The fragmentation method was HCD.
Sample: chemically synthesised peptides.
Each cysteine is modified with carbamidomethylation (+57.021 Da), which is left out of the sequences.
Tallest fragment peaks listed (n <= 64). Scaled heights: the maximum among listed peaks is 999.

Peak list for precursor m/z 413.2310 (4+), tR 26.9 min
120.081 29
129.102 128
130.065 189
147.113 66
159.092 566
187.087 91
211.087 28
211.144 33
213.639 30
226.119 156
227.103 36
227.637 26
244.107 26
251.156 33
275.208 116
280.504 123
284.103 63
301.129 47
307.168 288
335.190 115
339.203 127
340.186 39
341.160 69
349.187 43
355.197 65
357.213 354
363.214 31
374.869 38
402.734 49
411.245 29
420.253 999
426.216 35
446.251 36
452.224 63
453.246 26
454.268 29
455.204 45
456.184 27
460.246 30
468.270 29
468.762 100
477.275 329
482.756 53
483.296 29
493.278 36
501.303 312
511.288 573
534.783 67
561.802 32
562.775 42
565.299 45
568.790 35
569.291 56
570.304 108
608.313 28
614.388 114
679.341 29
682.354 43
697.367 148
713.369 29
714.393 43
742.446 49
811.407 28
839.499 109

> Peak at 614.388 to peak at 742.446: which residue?
With a residue mass of 128.059, glutamine (Q) matches the gap of 128.058.

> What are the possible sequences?
KLDPGWNPQIPEKK (confident, 98%)

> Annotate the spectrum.
129.102 y1-H2O, 147.113 y1, 159.092 imm(W), 211.144 int(IP), 226.119 int(PQ), 227.103 int(PE), 227.637 b4^2, 244.107 int(GW), 251.156 y4^2, 275.208 y2, 280.504 y7^3, 301.129 int(WN), 339.203 b3-H2O, 340.186 b3-NH3, 341.160 int(PGW), 349.187 b6^2, 355.197 int(PEK), 357.213 b3, 363.214 y6-NH3^2, 411.245 y7-H2O^2, 420.253 y7^2, 453.246 int(NPQI), 454.268 b4, 455.204 int(PGWN), 468.270 y8-H2O^2, 468.762 y8-NH3^2, 477.275 y8^2, 483.296 y4-H2O, 493.278 b5-H2O, 501.303 y4, 511.288 b5, 561.802 y9-NH3^2, 565.299 int(PQIPE), 614.388 y5, 697.367 b6, 742.446 y6, 811.407 b7, 839.499 y7

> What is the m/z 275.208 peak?
m/z 275.208 is y2: the last 2 residues (KK), charge 1+.

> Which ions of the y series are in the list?
y1, y2, y4, y5, y6, y7 and y8.

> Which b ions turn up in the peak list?
b3, b4, b5, b6 and b7.